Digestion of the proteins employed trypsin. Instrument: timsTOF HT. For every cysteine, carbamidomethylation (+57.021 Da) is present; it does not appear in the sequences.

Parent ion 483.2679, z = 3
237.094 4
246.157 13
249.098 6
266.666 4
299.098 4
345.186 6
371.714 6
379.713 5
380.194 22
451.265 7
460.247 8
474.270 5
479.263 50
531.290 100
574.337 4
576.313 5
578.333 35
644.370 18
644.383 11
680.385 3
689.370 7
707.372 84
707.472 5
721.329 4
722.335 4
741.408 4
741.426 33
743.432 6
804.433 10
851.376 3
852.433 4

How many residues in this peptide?
Peptide length = 13 residues.

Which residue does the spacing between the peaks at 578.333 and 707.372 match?
The gap amounts to 129.039; the matching residue is glutamate (E) at residue mass 129.043.

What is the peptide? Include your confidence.
EHLVVEPIGLDAR (99%)

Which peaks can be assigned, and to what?
246.157: y2+, 474.270: y4+, 531.290: y5+, 644.370: y6+, 741.426: y7+, 380.194: b3+, 479.263: b4+, 578.333: b5+, 707.372: b6+, 804.433: b7+, 249.098: b2-H2O+, 689.370: b6-H2O+, 345.186: b6-H2O++, 451.265: a4+

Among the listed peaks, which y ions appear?
y2, y4, y5, y6 and y7.

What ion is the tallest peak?
m/z: 531.290 | Ion: y5+ | Description: the last 5 residues (GLDAR), charge 1+